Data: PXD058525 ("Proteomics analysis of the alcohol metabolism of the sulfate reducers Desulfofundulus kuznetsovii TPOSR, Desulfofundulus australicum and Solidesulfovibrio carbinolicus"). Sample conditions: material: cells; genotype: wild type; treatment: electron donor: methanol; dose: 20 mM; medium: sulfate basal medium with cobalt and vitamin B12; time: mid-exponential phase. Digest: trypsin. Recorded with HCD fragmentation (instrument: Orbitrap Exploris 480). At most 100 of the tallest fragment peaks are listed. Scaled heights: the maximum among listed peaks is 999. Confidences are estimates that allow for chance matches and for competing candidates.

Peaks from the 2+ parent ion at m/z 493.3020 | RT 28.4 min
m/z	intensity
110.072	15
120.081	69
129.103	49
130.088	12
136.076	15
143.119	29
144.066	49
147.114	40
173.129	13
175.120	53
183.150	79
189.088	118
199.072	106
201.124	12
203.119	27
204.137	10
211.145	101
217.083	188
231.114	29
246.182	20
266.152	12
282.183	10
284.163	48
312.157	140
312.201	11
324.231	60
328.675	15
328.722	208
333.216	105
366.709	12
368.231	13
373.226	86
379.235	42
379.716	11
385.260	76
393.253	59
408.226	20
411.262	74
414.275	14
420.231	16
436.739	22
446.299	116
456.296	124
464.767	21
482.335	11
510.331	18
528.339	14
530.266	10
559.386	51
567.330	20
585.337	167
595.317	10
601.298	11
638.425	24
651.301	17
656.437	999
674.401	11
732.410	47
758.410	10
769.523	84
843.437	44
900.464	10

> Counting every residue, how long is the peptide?
Residue count: 9.

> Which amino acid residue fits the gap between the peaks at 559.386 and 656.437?
Here the gap is 97.051, a match for proline (P) with its residue mass of 97.053.

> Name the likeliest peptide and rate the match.
- DTIPIISVK (confidence 99%)

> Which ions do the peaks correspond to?
129.10 is y1-H2O | 130.09 is y1-NH3 | 147.11 is y1 | 173.13 is int IS-CO | 183.15 is int IP-CO | 189.09 is a2 | 199.07 is b2-H2O | 201.12 is int IS | 211.15 is int IP | 217.08 is b2 | 246.18 is y2 | 312.16 is b3-H2O | 324.23 is int IPI | 328.72 is y6^2 | 333.22 is y3 | 411.26 is int PIIS | 446.30 is y4 | 510.33 is int PIISV | 559.39 is y5 | 638.43 is y6-H2O | 656.44 is y6 | 769.52 is y7

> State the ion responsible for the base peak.
The ion y6 gives the peak at m/z 656.437; it corresponds to the last 6 residues (PIISVK), charge 1+.

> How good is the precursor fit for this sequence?
The m/z calculates to 493.3001, so the error is +4.0 ppm.

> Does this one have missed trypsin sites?
Missed sites: 0.